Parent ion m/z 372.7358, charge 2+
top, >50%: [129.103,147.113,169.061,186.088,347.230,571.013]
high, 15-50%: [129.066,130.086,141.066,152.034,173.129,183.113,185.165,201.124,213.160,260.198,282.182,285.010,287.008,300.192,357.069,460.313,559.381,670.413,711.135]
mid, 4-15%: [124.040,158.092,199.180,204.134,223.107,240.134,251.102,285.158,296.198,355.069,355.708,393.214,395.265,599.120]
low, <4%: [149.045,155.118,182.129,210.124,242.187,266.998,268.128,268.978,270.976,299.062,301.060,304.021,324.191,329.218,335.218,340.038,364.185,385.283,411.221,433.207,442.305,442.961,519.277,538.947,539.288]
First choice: GQVISLK, almost certain
Chemical formula: C33H61N9O10; Theoretical neutral mass: 743.4541 Da; Error: +3.9 ppm; Intensity explained: 64%; Bonds covered: 5 of 6; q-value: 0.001; Residues the ladder does not order: G1-Q2
Fragment ions:
186.09	b(2)
347.23	y(3)
147.11	y(1)
169.06	b(2)-17
129.10	y(1)-18
460.31	y(4)
130.09	y(1)-17
559.38	y(5)
260.20	y(2)
173.13	internal-IS-28
183.11	internal-IS-18
300.19	internal-VIS
213.16	internal-VI
185.17	internal-VI-28
282.18	internal-VIS-18
670.41	y(6)-17
201.12	internal-IS
158.09	a(2)
285.16	b(3)
242.19	y(2)-18
335.22	y(6)-18^2+
442.31	y(4)-18
329.22	y(3)-18
268.13	b(3)-17

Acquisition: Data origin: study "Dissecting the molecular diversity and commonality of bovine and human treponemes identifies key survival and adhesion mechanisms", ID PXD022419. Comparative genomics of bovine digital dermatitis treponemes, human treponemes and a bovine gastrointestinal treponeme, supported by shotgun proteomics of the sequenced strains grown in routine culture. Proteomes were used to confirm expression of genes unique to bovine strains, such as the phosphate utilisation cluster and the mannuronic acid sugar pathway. The peptides result from digestion with trypsin. The experiment used Q Exactive as its mass spectrometer.